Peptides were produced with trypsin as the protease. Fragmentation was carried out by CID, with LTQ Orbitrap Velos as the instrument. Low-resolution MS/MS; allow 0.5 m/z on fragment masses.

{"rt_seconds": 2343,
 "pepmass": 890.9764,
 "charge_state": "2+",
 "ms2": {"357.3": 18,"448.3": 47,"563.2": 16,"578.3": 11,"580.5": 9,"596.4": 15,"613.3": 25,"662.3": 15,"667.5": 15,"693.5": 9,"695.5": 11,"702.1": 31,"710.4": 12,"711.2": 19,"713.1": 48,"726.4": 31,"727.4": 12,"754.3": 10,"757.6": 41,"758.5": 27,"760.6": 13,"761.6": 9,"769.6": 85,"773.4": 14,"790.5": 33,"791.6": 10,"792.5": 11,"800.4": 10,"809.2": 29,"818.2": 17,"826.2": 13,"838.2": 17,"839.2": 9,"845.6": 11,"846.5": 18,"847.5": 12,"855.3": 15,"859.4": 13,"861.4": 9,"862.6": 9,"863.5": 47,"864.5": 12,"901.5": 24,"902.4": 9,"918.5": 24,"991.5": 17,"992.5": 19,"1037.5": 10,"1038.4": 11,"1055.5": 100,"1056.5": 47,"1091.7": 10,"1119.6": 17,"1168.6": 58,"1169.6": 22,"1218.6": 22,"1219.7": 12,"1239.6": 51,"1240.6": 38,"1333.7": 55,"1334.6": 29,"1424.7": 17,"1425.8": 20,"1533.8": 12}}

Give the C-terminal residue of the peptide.
It is lysine (K).

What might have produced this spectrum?
NEIK[+57.0215]ALHQQVDSLTK
Conf.: fairly high

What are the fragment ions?
1055.5,y(9)
769.6,y(13)++
1168.6,y(10)
1333.7,b(11)
1239.6,y(11)
713.1,y(12)++
863.5,b(7)
1056.5,y(9) iso1
448.3,y(4)
1240.6,y(11) iso1
790.5,y(7)
726.4,b(6)
1334.6,b(11) iso1
613.3,b(5)
918.5,y(8)
901.5,y(8)-NH3
1218.6,b(10)
1169.6,y(10) iso1
357.3,b(3)
846.5,b(7)-NH3
1119.6,b(9)
991.5,b(8)
1424.7,y(12)
563.2,y(5)
662.3,y(6)
667.5,b(11)++
773.4,y(7)-NH3
1533.8,b(13)
727.4,b(6) iso1
1219.7,b(10) iso1
864.5,b(7) iso1
847.5,b(7)-NH3 iso1
791.6,y(7) iso1
902.4,y(8)-NH3 iso1